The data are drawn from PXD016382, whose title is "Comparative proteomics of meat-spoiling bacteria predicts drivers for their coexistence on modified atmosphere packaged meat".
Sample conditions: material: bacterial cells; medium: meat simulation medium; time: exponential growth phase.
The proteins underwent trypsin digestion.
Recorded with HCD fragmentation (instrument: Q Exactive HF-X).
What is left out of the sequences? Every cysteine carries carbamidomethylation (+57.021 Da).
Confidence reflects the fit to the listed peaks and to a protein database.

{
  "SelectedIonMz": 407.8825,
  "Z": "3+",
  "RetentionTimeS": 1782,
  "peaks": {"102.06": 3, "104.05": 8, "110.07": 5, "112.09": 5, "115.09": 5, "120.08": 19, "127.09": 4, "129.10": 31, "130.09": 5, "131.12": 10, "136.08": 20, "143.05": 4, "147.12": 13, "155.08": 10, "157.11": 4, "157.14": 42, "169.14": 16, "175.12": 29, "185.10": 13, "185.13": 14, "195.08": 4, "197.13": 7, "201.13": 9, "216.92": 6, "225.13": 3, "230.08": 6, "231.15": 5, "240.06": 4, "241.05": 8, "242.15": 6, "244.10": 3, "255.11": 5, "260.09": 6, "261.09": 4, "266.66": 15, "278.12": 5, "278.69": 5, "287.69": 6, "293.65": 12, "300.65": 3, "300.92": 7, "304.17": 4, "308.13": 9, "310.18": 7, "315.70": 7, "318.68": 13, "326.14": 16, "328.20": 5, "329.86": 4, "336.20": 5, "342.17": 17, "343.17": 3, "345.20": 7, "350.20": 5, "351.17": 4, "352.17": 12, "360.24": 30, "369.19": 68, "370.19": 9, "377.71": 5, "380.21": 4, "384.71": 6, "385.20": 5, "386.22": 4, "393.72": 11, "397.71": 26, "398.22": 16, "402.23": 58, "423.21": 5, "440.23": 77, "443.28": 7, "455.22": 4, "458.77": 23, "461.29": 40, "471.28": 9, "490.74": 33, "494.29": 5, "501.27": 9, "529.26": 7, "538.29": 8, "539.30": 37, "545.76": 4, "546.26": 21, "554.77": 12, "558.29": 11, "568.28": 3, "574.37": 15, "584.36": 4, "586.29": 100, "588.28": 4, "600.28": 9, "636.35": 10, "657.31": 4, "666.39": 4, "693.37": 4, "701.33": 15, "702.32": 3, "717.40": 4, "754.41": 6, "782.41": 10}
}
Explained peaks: 175.12: y1 +R, 369.19: y3 +PN[-17.0265], 185.10: y3(2+), 440.23: y4 +A, 539.30: y5 +V, 636.35: y6 +P, 318.68: y6(2+), 693.37: y7 +G, 398.22: b4, 529.26: b5 +M, 586.29: b6 +G, 293.65: b6(2+), 342.17: b7(2+) +P, 782.41: b8 +V, 157.11: y1-H2O, 255.11: y2-NH3, 352.17: y3-NH3, 423.21: y4-NH3, 380.21: b4-H2O, 568.28: b6-H2O, 501.27: a5, 558.29: a6, 104.05: imm(M), 112.09: imm(R-NH3)
Proposed peptide: RPGSMGPVAPN[-17.0265]R (confidence 0.75)